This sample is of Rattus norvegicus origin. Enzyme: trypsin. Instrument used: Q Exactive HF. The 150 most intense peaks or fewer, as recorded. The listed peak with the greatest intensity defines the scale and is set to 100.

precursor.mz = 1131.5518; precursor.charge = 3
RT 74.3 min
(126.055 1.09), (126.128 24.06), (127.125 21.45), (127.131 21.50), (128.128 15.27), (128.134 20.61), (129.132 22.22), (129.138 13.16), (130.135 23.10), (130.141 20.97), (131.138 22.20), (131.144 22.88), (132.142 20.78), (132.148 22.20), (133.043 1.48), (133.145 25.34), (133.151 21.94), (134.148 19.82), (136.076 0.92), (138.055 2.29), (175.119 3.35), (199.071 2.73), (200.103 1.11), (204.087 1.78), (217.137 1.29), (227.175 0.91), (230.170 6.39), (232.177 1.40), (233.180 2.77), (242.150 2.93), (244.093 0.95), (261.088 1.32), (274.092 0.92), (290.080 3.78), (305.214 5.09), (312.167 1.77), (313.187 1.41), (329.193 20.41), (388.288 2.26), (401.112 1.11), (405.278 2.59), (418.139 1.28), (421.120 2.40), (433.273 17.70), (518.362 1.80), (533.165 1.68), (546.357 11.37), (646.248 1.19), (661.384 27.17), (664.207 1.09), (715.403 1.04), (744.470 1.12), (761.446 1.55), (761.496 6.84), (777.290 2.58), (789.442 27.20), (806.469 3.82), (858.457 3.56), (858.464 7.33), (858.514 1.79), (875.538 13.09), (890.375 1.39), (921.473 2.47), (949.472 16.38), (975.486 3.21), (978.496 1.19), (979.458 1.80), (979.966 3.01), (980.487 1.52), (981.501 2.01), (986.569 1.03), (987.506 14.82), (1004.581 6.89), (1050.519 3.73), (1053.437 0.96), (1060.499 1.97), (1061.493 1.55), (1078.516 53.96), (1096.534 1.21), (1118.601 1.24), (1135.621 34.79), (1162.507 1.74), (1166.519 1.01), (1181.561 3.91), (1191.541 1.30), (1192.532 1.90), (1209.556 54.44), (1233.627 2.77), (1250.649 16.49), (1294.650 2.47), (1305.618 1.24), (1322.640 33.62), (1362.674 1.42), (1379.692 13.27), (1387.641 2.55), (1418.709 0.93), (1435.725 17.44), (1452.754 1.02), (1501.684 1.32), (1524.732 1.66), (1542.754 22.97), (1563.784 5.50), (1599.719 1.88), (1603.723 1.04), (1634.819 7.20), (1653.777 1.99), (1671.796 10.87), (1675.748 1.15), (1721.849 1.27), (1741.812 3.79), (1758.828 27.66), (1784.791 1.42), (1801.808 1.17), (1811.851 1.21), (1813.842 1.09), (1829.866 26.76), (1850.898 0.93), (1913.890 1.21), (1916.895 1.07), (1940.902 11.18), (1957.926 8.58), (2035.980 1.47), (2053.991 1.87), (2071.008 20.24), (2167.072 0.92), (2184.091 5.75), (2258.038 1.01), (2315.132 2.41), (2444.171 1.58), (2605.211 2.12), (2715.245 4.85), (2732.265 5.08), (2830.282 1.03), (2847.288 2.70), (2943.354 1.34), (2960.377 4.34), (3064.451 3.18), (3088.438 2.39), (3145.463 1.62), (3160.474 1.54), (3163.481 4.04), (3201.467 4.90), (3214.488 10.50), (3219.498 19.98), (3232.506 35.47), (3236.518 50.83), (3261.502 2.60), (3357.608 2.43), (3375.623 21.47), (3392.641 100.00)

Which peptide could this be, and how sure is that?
{"[TMTpro]-QLDQC[Carbamidomethyl]EMILQASEYEDMENK[TMTpro]PGR": 0.99}

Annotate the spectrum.
126.13 is tag reporter, 127.13 is tag reporter, 127.13 is tag reporter, 128.13 is tag reporter, 128.13 is tag reporter, 129.13 is tag reporter, 129.14 is tag reporter, 130.14 is tag reporter, 130.14 is tag reporter, 131.14 is tag reporter, 131.14 is tag reporter, 132.14 is tag reporter, 132.15 is tag reporter, 133.04 is imm. C(cam), 133.15 is tag reporter, 133.15 is tag reporter, 134.15 is tag reporter, 136.08 is imm. Y, 175.12 is y(1), 200.10 is internal-QA, 227.18 is internal-IL, 242.15 is internal-LQ, 244.09 is internal-DQ, 261.09 is internal-EM, 290.08 is internal-C[Carbamidomethyl]E, 305.21 is cleaved tag, 312.17 is y(3)-NH3, 313.19 is internal-LQA, 329.19 is y(3), 405.28 is a(1), 418.14 is internal-QC[Carbamidomethyl]E, 421.12 is internal-C[Carbamidomethyl]EM, 433.27 is b(1), 518.36 is a(2), 533.17 is internal-DQC[Carbamidomethyl]E, 546.36 is b(2), 661.38 is b(3), 744.47 is y(4)-NH3, 761.45 is a(4), 761.50 is y(4), 789.44 is b(4), 858.51 is y(5)-NH3, 875.54 is y(5), 921.47 is a(5), 949.47 is b(5), 979.46 is y(14)²⁺, 979.97 is y(14)²⁺+i, 986.57 is y(6)-H2O, 1004.58 is y(6), 1050.52 is a(6), 1060.50 is b(6)-H2O, 1061.49 is b(6)-H2O+i, 1078.52 is b(6), 1118.60 is y(7)-NH3, 1135.62 is y(7), 1181.56 is a(7), 1191.54 is b(7)-H2O, 1192.53 is b(7)-NH3, 1209.56 is b(7), 1233.63 is y(8)-NH3, 1250.65 is y(8), 1294.65 is a(8), 1305.62 is b(8)-NH3, 1322.64 is b(8), 1362.67 is y(9)-NH3, 1379.69 is y(9), 1418.71 is b(9)-NH3, 1435.73 is b(9), 1524.73 is y(10)-H2O, 1542.75 is y(10), 1563.78 is b(10), 1634.82 is b(11), 1653.78 is y(11)-H2O, 1671.80 is y(11), 1721.85 is b(12), 1741.81 is y(12)-NH3, 1758.83 is y(12), 1811.85 is y(13)-H2O, 1829.87 is y(13), 1850.90 is b(13), 1940.90 is y(14)-NH3, 1957.93 is y(14), 2053.99 is y(15)-NH3, 2071.01 is y(15), 2167.07 is y(16)-NH3, 2184.09 is y(16), 2258.04 is b(16), 2315.13 is y(17), 2444.17 is y(18), 2715.25 is y(20)-NH3, 2732.27 is y(20), 2830.28 is y(21)-NH3, 2847.29 is y(21), 2943.35 is y(22)-NH3, 2960.38 is y(22), 3064.45 is b(20), 3392.64 is prec

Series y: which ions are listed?
y1, y3, y4, y5, y6, y7, y8, y9, y10, y11, y12, y13, y14, y15, y16, y17, y18, y20, y21 and y22.

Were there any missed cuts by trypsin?
There are none.

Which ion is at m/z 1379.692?
It is y(9) at m/z 1379.692: the last 9 residues (EDMENKPGR), charge 1+.